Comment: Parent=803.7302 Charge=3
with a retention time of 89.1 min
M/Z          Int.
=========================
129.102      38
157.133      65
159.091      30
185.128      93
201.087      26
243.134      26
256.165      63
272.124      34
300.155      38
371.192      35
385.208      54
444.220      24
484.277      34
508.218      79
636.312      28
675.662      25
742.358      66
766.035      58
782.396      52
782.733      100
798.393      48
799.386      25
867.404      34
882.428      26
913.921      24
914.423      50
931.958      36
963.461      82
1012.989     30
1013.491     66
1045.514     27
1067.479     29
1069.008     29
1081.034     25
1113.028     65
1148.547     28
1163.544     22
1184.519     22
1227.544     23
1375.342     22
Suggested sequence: IAAEVVNDKELFEEWKGEM(+15.99)R (confidence 99%)
Modifications: oxidation on M19; Chemical formula: C106H165N27O35S; Precursor error: +0.2 ppm; Bond coverage: 10 of 19
Marked peaks:
y4	508.218
y5	636.312
y9	1227.544
y12^2+	799.386
y14^2+	913.921
y15^2+	963.461
y16^2+	1012.989
y18^2+	1113.028
y18^3+	742.358
y19^2+	1148.547
y19^3+	766.035
b2	185.128
b3	256.165
b4	385.208
b5	484.277
y4-CH4SO	444.220
y9-CH4SO	1163.544
y18-CH4SO^2+	1081.034
a2	157.133
p-CH4SO^3+	782.396
int. AE	201.087
int. EL	243.134
int. AAE	272.124
int. AEV	300.155
int. AAEV	371.192
imm W	159.091
p-CH4SO^3+ M+1	782.733
y14^2+ M+1	914.423
y16^2+ M+1	1013.491

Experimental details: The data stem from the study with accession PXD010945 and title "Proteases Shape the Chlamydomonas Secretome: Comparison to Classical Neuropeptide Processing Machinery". The sample was obtained from Chlamydomonas reinhardtii. The sample: material: soluble secretome of mating gametes; extract: SDS-PAGE gel slice, tryptic digest. Proteins were digested with trypsin. The experiment used Orbitrap Fusion as its mass spectrometer.